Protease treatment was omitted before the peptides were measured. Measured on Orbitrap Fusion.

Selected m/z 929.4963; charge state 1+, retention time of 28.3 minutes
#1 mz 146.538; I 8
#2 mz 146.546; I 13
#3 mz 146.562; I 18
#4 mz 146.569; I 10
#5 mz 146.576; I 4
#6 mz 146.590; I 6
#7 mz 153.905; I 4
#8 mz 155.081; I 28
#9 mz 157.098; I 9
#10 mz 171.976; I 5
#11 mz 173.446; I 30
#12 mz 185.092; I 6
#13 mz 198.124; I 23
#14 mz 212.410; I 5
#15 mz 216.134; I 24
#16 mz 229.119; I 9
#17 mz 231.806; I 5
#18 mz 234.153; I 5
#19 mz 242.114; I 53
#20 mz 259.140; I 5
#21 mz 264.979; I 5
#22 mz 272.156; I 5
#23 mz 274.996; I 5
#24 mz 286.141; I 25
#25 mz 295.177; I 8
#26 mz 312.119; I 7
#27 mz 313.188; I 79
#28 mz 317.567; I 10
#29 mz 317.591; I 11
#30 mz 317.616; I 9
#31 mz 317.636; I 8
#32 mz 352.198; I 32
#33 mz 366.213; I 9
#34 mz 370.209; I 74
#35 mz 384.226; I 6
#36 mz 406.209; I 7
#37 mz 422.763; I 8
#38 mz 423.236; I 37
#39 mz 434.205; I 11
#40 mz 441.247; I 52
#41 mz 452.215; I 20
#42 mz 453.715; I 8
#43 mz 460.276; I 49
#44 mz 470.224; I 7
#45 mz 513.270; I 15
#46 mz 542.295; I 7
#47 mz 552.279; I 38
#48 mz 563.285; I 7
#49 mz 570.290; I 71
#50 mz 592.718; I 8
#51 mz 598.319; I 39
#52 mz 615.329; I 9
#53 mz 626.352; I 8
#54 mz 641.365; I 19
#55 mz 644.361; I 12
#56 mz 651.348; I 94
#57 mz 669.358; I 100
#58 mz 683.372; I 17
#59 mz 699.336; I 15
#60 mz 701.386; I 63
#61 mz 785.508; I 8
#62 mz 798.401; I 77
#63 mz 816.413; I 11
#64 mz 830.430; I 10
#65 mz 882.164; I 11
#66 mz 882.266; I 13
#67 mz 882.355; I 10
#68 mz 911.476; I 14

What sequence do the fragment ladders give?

Since the precursor at m/z 929.4963 has charge 1+, its neutral mass is 928.489 Da.

y series, C-terminal end first, starting from the mass of water plus a proton (19.018):
y ion 460.276: +441.258 = unidentified residues
y ion 644.361: +184.085 = a gap that could be P + S
y ion 701.386: +57.025 = G
y ion 830.430: +129.044 = E
Whole peptide (MH+) minus the last y ion: 99.07 = V

From a start of one proton (1.007), the b ions read from the N-terminal end:
b2 229.119: +228.112 = a gap that could be D + L/I, or E + V, or M + P
b3 286.141: +57.022 = G
b5 470.224: +184.083 = a gap that could be P + S
b6 598.319: +128.095 = K
b7 669.358: +71.039 = A
b8 798.401: +129.043 = E
Final b -> MH+ less water: 113.08 = L/I

From these steps alone: VEG[184.083 Da]KAEL. L = Leu or Ile.

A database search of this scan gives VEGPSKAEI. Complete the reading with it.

184.083 Da is PS, whose residues add up to 184.085.
Calculated mass 928.487 Da; observed 928.489 Da.

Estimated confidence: 99%
Fragment matches: 229.119 -> b2, 242.114 -> internal GPS, 286.141 -> b3, 295.177 -> internal PSK-H2O, 313.188 -> internal PSK, 370.209 -> internal GPSK, 384.226 -> internal PSKA, 452.215 -> b5-H2O, 460.276 -> y4, 470.224 -> b5, 513.270 -> internal PSKAE, 598.319 -> b6, 626.352 -> y6-H2O, 641.365 -> a7, 644.361 -> y6, 651.348 -> b7-H2O, 669.358 -> b7, 683.372 -> y7-H2O, 701.386 -> y7, 798.401 -> b8, 830.430 -> y8, 911.476 -> p-H2O